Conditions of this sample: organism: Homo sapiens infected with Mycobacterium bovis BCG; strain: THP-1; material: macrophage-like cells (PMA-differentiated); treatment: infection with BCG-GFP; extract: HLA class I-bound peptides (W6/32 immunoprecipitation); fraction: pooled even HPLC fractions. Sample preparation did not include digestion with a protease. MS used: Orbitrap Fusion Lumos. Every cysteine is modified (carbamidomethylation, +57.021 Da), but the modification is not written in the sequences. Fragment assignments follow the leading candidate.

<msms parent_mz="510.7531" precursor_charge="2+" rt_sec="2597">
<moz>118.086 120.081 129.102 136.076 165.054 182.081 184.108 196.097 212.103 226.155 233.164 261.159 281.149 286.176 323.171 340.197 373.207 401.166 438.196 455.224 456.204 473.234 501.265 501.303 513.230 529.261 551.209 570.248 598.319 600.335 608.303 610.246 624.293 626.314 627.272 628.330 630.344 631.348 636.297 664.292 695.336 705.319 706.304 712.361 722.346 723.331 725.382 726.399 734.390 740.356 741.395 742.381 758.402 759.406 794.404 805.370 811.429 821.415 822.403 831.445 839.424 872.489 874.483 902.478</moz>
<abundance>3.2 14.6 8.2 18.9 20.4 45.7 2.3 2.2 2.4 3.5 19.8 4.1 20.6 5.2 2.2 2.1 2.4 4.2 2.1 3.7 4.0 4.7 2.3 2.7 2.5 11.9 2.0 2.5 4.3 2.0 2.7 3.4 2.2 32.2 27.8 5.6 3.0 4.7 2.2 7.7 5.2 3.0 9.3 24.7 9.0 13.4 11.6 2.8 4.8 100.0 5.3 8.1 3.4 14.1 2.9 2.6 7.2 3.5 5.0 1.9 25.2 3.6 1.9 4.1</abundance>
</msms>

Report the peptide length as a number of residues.
It contains 9 residues.

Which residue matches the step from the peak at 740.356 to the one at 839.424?
That is a gap of 99.068, so it matches valine (V) (residue mass 99.068).

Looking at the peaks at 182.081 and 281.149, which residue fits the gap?
Measured gap 99.068 versus residue mass 99.068: a match to valine (V).

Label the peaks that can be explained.
y1+ +Y	182.081
y2+ +V	281.149
b2+ +NP	212.103
b3+ +K	340.197
b4+ +D	455.224
b5+ +D	570.248
b6+ +G	627.272
b7+ +I	740.356
b8+ +V	839.424
b3-NH3+	323.171
b4-NH3+	438.196
b6-NH3+	610.246
b7-H2O+	722.346
b7-NH3+	723.331
b8-H2O+	821.415
b8-NH3+	822.403
a2+	184.108
a7+	712.361
a8+	811.429
PK internal	226.155
DDGI internal	401.166
PKDDG internal	513.230
PKDDGI internal	626.314
Y immonium	136.076

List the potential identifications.
NPKDDGIVY, confident, 99%
Probable co-eluting peptide: FLQEKSPAV, charge 2, m/z 509.78; its peaks: y1+ 118.086, b2+ 261.159, y3+ 286.176, y4+ 373.207, y5+ 501.303, y6+ 630.344, y7+ 758.402